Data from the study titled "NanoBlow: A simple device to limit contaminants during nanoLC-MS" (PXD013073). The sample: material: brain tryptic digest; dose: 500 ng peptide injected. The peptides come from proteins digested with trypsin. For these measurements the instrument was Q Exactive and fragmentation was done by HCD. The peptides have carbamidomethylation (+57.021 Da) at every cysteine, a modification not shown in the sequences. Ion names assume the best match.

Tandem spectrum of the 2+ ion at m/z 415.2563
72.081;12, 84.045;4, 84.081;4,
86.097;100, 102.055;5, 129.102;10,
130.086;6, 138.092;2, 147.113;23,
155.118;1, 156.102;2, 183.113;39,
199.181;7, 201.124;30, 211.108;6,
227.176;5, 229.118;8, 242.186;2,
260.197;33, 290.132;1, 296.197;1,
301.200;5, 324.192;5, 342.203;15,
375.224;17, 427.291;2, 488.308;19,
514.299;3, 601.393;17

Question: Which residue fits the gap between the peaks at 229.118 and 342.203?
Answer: Delta = 113.085; match: leucine or isoleucine (L/I) (residue mass 113.084).

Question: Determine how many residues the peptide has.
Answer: 7 amino acid residues.

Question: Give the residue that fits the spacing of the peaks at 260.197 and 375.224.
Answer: Observed 115.027, residue mass 115.027, matched to aspartate (D).

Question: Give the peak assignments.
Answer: 86.10 is immonium L/I; 260.20 is y2; 201.12 is a2; 147.11 is y1; 488.31 is y4; 375.22 is y3; 601.39 is y5; 342.20 is b3; 72.08 is immonium V; 129.10 is y1-H2O; 229.12 is b2; 199.18 is internal-LL-CO; 211.11 is b2-H2O; 130.09 is y1-NH3; 102.06 is a1; 227.18 is internal-LL; 301.20 is y5^2; 324.19 is b3-H2O; 84.05 is immonium E-H2O; 84.08 is immonium K-NH3; 242.19 is y2-H2O

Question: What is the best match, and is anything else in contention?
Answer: EVLLDIK (99%)

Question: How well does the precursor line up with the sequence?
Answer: Calculated m/z 415.2551 implies an error of +2.9 ppm.

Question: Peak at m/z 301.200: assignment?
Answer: The ion y5^2 gives the peak at m/z 301.200; it corresponds to the last 5 residues (LLDIK), charge 2+.

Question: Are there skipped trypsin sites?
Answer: Count: 0.

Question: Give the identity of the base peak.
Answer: That peak, m/z 86.097, is immonium L/I: the immonium ion of leucine or isoleucine.